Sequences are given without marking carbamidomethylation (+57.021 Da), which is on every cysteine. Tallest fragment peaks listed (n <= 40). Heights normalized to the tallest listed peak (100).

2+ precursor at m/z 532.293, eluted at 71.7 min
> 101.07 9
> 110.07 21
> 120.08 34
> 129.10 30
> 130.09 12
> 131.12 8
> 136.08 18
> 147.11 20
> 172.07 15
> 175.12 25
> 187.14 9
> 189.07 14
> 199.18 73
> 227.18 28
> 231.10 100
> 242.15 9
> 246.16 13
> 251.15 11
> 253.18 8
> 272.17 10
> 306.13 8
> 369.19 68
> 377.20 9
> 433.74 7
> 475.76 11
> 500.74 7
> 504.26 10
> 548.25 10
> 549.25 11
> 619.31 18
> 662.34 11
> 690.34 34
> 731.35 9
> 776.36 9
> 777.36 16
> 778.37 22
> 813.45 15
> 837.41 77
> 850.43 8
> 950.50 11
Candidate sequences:
1. LLFANQTEK (secure)
Formula: C48H78N12O15
Theoretical neutral mass: 1062.5710 Da
Matched intensity: 42%
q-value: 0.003
Observed mass: 1062.571 Da
Residues the ladder does not order: N5-Q6, T7-E8
Assigned peaks: 101.07 immonium Q | 120.08 immonium F | 129.10 y1-H2O | 130.09 y1-NH3 | 147.11 y1 | 199.18 a2 | 227.18 b2 | 377.20 y3 | 619.31 y5 | 690.34 y6 | 837.41 y7 | 950.50 y8

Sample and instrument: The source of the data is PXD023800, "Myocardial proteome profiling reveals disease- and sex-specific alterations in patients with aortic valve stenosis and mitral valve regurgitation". The sample under study is from Homo sapiens. Conditions of this sample: run type: pooled QC; method: Q Exactive HF-X, label-free data-dependent acquisition, unfractionated. Digested with trypsin. Fragmentation was done with HCD.